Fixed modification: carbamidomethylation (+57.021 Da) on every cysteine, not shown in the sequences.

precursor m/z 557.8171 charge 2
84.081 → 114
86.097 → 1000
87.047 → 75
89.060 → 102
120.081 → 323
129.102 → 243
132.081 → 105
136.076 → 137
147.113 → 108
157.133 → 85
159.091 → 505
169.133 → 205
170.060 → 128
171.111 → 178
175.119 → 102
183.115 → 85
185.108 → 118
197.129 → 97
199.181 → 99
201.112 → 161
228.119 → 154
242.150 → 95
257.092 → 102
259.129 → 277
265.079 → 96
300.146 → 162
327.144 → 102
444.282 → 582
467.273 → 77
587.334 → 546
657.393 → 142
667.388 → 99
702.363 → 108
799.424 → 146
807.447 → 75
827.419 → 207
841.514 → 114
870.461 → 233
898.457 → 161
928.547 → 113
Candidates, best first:
1) WSAINVPSLK (confidence 99%)
PTMs: none
Elemental formula: C52H83N13O14
Calculated mass: 1113.6182 Da
Precursor error: +1.3 ppm
Matched intensity: 40%
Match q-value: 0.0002
Measured neutral mass: 1113.620 Da
Order not shown by the fragments: A3-I4, N5-V6, P7-L9
Fragment matches:
| m/z | ion |
|---|---|
| 86.097 | L/I immonium |
| 444.282 | y4 |
| 159.091 | W immonium |
| 129.102 | y1-H2O |
| 657.393 | y6 |
| 841.514 | y8 |
| 84.081 | K-NH3 immonium |
| 928.547 | y9 |
| 147.113 | y1 |
| 327.144 | b3-H2O |

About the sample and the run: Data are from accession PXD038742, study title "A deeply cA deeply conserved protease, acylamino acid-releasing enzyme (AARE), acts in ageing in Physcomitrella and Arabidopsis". The study examines the role of acylamino acid-releasing enzymes (AARE), proteases acting on oxidized proteins, in plant ageing in the moss Physcomitrella and in Arabidopsis. Proteomics here covers immunoprecipitations of Citrine-tagged PpAARE isoforms from Physcomitrella protonema to identify the tagged protein and its interaction partners, including other AARE isoforms. Protonema extracts; anti-GFP (GFP-Trap) immunoprecipitation of Citrine-tagged AARE; SDS-PAGE band excision or on-bead trypsin digestion, C18 StageTips; nanoLC-MS/MS on Orbitrap Q Exactive Plus; Mascot and MaxQuant label-free quantification. The sample: organism: Physcomitrella patens. Proteolysis: trypsin.